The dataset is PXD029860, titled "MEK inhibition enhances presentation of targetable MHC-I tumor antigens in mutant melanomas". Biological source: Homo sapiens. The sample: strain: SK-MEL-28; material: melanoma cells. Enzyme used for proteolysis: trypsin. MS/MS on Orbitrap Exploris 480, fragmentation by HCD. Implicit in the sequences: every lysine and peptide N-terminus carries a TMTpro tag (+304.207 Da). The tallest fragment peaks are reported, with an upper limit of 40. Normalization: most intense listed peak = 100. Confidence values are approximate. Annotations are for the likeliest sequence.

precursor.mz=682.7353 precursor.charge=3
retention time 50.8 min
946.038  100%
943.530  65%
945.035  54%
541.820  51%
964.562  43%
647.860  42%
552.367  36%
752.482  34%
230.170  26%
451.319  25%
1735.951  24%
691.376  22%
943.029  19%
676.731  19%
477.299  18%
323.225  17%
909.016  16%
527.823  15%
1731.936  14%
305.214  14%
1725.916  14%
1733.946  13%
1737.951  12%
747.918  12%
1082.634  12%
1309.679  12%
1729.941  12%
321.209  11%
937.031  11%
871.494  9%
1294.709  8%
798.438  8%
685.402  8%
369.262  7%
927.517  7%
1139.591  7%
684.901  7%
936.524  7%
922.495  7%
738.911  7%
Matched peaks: {"b4^2": 541.820, "y6": 964.562, "b6^2": 647.860, "y2": 552.367, "y4": 752.482, "y1": 451.319, "b7^2": 691.376, "prec-H2O^3": 676.731, "b3^2": 477.299, "tag ion": 305.214, "b8^2": 747.918, "b4": 1082.634, "y9": 1309.679, "b6": 1294.709, "b9^2": 798.438, "b1^2": 369.262, "b8-H2O^2": 738.911}
Sequences that fit:
1. KSEEPDSITK (0.99)
Chemical formula: C71[13C]21H155N15[15N]6O29 | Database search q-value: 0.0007 | From protein: E3 SUMO-protein ligase RanBP2 (RANBP2, P49792) | Position in protein: 2792-2801 | Protein's organism: Homo sapiens